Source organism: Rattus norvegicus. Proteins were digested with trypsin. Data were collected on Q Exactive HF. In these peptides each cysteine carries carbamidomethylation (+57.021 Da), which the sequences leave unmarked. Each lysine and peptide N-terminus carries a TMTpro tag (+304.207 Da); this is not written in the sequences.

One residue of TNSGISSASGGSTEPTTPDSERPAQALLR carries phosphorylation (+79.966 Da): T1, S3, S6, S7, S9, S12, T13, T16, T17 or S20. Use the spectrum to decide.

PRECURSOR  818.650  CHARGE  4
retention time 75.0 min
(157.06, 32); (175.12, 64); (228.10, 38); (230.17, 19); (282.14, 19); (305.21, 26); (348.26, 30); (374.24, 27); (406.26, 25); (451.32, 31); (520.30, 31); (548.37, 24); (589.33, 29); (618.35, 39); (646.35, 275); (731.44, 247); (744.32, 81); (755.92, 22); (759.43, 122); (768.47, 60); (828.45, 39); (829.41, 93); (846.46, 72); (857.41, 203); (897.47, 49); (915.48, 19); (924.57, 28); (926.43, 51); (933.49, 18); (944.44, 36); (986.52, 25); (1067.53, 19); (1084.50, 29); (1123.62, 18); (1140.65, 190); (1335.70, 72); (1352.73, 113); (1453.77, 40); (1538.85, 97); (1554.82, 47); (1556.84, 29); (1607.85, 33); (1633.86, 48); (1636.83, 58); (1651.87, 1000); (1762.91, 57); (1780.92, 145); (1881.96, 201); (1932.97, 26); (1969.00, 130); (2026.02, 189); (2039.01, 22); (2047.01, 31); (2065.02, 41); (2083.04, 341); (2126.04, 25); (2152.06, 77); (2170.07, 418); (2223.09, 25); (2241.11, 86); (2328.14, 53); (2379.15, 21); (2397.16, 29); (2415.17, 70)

A fit to b1+ at 406.26 and b2+ at 520.30 is obtained with S3 and not with T1. A modification at S3 accounts for b4+ at 744.32, b5+ at 857.41 and y24+ at 2415.17, whereas one at S6 does not. Fits S3, not S7: b4+ at 744.32, b5+ at 857.41 and y24+ at 2415.17. The modification resides on S3; written in full, TNS[Phospho]GISSASGGSTEPTTPDSERPAQALLR.

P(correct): 99%
Marked peaks: y15+ at 1651.87; y21+ at 2170.07; y20+ at 2083.04; b4-H3PO4+ at 646.35; b5+ at 857.41; y17+ at 1881.96; y10+ at 1140.65; y19+ at 2026.02; y16+ at 1780.92; y18+ at 1969.00; b5-H3PO4+ at 759.43; y12+ at 1352.73; a5+ at 829.41; y22+ at 2241.11; b4+ at 744.32; y21-H2O+ at 2152.06; b6-H3PO4+ at 846.46; y12-NH3+ at 1335.70; y24+ at 2415.17; y1+ at 175.12; y7+ at 768.47; y16-H2O+ at 1762.91; y23+ at 2328.14; b6-H2O+ at 926.43; y15-H2O+ at 1633.86; y14+ at 1554.82; y20-H2O+ at 2065.02; y13+ at 1453.77; b6+ at 944.44; b2+ at 520.30; b3-H3PO4+ at 589.33; b8-H2O+ at 1084.50; y24-H2O+ at 2397.16; y8+ at 924.57; cleaved tag at 305.21; b1+ at 406.26; y22-H2O+ at 2223.09; y10-NH3+ at 1123.62; b7-H3PO4+ at 933.49